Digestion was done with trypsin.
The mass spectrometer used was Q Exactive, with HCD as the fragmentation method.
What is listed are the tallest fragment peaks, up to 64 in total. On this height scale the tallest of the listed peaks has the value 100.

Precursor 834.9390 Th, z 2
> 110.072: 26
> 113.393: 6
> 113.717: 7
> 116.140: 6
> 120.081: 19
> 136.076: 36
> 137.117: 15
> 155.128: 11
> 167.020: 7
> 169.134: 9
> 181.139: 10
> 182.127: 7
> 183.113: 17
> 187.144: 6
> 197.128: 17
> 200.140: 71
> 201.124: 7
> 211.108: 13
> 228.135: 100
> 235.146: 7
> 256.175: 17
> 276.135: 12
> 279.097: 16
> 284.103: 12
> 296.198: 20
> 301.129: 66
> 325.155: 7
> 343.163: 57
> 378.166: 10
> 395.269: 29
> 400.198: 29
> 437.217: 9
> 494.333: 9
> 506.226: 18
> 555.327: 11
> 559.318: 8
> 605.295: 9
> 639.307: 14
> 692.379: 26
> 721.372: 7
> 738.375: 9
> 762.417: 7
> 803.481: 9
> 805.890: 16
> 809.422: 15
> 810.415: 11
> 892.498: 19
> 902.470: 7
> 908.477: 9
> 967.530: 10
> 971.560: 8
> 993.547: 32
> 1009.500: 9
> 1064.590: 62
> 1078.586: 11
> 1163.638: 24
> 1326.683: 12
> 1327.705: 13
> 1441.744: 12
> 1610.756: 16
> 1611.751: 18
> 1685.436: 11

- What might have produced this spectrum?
  NLDYVATSIHEAVTK[+8.0142], 99%

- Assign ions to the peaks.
  b2 228.135
a2 200.140
y10 1064.590
b3 343.163
immonium Y 136.076
y9 993.547
immonium H 110.072
y6 692.379
y11 1163.638
y8 892.498
b4 506.226
int(SI-H2O) 183.113
y2 256.175
int(DY) 279.097
y1-H2O 137.117
b2-NH3 211.108
y13 1441.744
y5 555.327
y1 155.128
int(DYV) 378.166
b5 605.295
int(HEAV) 437.217
y13^2+ 721.372
b3-H2O 325.155
int(SI) 201.124

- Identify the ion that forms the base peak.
  The peak at m/z 228.135 is b2: the first 2 residues (NL), charge 1+.